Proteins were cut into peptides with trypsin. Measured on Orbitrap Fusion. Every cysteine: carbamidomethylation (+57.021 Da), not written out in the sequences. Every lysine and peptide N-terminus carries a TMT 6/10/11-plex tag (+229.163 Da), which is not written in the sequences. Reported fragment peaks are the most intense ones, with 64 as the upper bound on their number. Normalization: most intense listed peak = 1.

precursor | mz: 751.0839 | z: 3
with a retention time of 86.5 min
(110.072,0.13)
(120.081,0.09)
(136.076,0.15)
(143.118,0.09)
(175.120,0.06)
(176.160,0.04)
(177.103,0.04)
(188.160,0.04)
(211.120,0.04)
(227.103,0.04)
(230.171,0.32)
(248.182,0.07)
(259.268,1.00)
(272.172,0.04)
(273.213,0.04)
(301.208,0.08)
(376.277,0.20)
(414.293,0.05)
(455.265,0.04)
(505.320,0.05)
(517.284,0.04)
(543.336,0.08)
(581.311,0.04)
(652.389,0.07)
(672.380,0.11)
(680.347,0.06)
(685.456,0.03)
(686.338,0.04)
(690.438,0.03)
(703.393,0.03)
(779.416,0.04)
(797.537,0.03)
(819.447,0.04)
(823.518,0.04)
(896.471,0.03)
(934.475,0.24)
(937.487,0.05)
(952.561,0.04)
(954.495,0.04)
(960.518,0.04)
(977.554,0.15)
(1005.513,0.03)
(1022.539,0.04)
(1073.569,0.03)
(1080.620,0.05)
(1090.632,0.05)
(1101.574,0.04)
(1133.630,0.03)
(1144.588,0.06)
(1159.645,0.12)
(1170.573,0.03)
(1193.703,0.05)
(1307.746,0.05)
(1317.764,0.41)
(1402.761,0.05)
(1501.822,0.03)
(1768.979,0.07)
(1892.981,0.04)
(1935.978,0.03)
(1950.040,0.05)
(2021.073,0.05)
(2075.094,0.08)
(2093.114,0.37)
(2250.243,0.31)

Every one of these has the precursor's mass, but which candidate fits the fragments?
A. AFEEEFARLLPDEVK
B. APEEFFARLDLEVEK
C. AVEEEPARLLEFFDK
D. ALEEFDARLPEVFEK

Candidate D. Looking at matched b and y ions, we get 2 for A, 3 for B, 2 for C and 13 for D.

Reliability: very strong
Matched peaks:
mz,ion
376.277,y1
505.320,y2
652.389,y3
977.554,y6
1090.632,y7
301.208,b1
414.293,b2
543.336,b3
672.380,b4
819.447,b5
934.475,b6
1005.513,b7
581.311,b8^2+
1144.588,b8-17
273.213,a1
120.081,imm(F)
230.171,tag ion